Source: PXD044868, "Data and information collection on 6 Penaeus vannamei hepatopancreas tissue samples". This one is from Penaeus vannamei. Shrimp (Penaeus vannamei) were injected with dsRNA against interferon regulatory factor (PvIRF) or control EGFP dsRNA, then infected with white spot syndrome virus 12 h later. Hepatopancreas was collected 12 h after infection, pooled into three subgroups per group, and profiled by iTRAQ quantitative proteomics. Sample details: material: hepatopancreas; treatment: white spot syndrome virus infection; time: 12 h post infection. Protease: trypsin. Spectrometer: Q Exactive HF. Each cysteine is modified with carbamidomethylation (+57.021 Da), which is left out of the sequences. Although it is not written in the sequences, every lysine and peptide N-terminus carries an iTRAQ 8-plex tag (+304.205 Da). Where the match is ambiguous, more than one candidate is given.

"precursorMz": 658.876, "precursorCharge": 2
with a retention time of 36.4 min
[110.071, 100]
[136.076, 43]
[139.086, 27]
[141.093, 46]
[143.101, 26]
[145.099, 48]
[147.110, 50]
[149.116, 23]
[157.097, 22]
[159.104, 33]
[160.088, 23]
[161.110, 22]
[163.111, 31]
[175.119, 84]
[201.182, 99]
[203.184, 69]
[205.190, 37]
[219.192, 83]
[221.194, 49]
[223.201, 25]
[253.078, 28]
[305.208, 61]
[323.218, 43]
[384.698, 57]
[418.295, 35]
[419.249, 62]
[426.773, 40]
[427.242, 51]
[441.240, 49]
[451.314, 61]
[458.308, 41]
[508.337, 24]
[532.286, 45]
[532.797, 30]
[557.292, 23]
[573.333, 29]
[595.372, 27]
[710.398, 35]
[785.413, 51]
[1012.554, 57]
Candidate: NIPDDVLAR
Confidence: 0.99
Theoretical neutral mass: 1315.7403 Da; Bond coverage: 5 of 8; From protein: Dipeptidase (C7M84_002357, A0A423TR38); Protein positions: 375-383; Protein's organism: Penaeus vannamei; Measured neutral mass: 1315.737 Da; Order not fixed by the main ion series: P3-D4, V6-A8
Peak identities:
[110.071, 100] unassigned
[136.076, 43] unassigned
[139.086, 27] unassigned
[141.093, 46] unassigned
[143.101, 26] unassigned
[145.099, 48] unassigned
[147.110, 50] unassigned
[149.116, 23] unassigned
[157.097, 22] unassigned
[159.104, 33] unassigned
[160.088, 23] unassigned
[161.110, 22] unassigned
[163.111, 31] unassigned
[175.119, 84] y1
[201.182, 99] unassigned
[203.184, 69] unassigned
[205.190, 37] unassigned
[219.192, 83] unassigned
[221.194, 49] unassigned
[223.201, 25] unassigned
[253.078, 28] unassigned
[305.208, 61] unassigned
[323.218, 43] unassigned
[384.698, 57] y7-NH3^2+
[418.295, 35] unassigned
[419.249, 62] b1
[426.773, 40] unassigned
[427.242, 51] unassigned
[441.240, 49] y8-NH3^2+
[451.314, 61] unassigned
[458.308, 41] y4
[508.337, 24] unassigned
[532.286, 45] unassigned
[532.797, 30] unassigned
[557.292, 23] unassigned
[573.333, 29] y5
[595.372, 27] unassigned
[710.398, 35] unassigned
[785.413, 51] y7
[1012.554, 57] unassigned